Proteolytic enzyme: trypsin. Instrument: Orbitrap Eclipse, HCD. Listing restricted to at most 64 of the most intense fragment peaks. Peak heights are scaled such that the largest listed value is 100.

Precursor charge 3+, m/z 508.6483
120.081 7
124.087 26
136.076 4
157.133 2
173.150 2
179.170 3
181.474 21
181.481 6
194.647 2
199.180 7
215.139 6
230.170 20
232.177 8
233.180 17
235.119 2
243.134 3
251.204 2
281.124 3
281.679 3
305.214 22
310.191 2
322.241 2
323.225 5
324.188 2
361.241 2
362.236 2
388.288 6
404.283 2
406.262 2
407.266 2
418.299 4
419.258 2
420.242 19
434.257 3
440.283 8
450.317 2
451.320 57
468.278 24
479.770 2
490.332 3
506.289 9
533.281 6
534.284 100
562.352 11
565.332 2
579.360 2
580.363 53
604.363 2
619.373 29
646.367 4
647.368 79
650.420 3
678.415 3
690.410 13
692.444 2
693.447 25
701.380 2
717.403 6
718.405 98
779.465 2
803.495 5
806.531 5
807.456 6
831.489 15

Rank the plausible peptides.
(+304.21)-DNLAILEK(+304.21) [99%]

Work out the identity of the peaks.
215.139 -> int. LE-CO; 243.134 -> int. LE; 281.679 -> y2-H2O++; 305.214 -> intact tag; 420.242 -> b1+; 451.320 -> y1+; 506.289 -> a2+; 534.284 -> b2+; 562.352 -> y2-H2O+; 580.363 -> y2+; 619.373 -> a3+; 647.368 -> b3+; 690.410 -> a4+; 693.447 -> y3+; 701.380 -> b4-NH3+; 718.405 -> b4+; 803.495 -> a5+; 806.531 -> y4+; 831.489 -> b5+

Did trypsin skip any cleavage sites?
None.

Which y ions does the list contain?
y1, y2, y3 and y4.

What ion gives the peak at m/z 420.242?
The annotation at m/z 420.242 is b1+, which stands for the first residue (D), charge 1+.